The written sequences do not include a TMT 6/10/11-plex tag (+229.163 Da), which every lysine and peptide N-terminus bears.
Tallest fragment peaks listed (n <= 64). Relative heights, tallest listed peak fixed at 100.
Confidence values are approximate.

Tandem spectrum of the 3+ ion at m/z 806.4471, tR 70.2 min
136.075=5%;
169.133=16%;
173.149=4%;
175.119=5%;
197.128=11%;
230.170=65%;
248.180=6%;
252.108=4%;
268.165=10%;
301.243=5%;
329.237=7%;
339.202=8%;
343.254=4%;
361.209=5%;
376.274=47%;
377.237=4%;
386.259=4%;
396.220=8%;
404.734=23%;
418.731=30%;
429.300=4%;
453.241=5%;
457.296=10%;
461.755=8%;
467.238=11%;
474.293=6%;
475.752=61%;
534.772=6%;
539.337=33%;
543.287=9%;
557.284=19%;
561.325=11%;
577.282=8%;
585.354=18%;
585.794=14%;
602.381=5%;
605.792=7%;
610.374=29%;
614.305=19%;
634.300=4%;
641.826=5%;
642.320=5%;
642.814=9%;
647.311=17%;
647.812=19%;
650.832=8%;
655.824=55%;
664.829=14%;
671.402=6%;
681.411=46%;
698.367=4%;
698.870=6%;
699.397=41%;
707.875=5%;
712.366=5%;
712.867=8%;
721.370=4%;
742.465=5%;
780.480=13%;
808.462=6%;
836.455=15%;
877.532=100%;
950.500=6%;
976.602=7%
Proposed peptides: {"VGAQNHNYGGTLVPVAAYK": 0.99}
Modified residues: only the fixed ones
Theoretical neutral mass: 2416.3269 Da
Error: -3.1 ppm
Cleavages seen: 18 of 18
Source protein: Trypsin iota (iotaTry, P52905)
Position in protein: 82-100
Protein's organism: Drosophila melanogaster
Order not fixed by the main ion series: none
Fragment assignments:
136.075=5% (imm(Y));
169.133=16% (internal VP-CO);
173.149=4% (unknown);
175.119=5% (unknown);
197.128=11% (internal VP);
230.170=65% (cleaved tag);
248.180=6% (unknown);
252.108=4% (internal NH);
268.165=10% (internal PVA);
301.243=5% (a1);
329.237=7% (b1);
339.202=8% (internal PVAA);
343.254=4% (unknown);
361.209=5% (unknown);
376.274=47% (y1);
377.237=4% (unknown);
386.259=4% (b2);
396.220=8% (unknown);
404.734=23% (unknown);
418.731=30% (b6(2+));
429.300=4% (a3);
453.241=5% (unknown);
457.296=10% (b3);
461.755=8% (unknown);
467.238=11% (b7-NH3(2+));
474.293=6% (unknown);
475.752=61% (b7(2+));
534.772=6% (unknown);
539.337=33% (y2);
543.287=9% (unknown);
557.284=19% (b8(2+));
561.325=11% (unknown);
577.282=8% (b9-NH3(2+));
585.354=18% (b4);
585.794=14% (b9(2+));
602.381=5% (unknown);
605.792=7% (b10-NH3(2+));
610.374=29% (y3);
614.305=19% (b10(2+));
634.300=4% (unknown);
641.826=5% (unknown);
642.320=5% (unknown);
642.814=9% (unknown);
647.311=17% (unknown);
647.812=19% (unknown);
650.832=8% (unknown);
655.824=55% (b11-H2O(2+));
664.829=14% (b11(2+));
671.402=6% (a5);
681.411=46% (y4);
698.367=4% (unknown);
698.870=6% (unknown);
699.397=41% (b5);
707.875=5% (unknown);
712.366=5% (b12-H2O(2+));
712.867=8% (b12-H2O(2+) M+1);
721.370=4% (b12(2+));
742.465=5% (unknown);
780.480=13% (y5);
808.462=6% (a6);
836.455=15% (b6);
877.532=100% (y6);
950.500=6% (b7);
976.602=7% (y7)

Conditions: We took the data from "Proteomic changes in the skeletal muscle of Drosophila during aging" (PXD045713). The sample under study is from Drosophila melanogaster. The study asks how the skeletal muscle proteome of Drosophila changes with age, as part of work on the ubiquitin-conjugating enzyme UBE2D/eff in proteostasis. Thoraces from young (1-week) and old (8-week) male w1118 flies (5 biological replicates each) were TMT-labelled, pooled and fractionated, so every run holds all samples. Conditions of this sample: run type: fraction series; strain: w1118; material: thorax (skeletal muscle), male; mixed conditions: age 1 week and 8 weeks; fraction: 2. Proteolysis was carried out with trypsin. The fragmentation method was HCD, and the measurements were made on Orbitrap Fusion.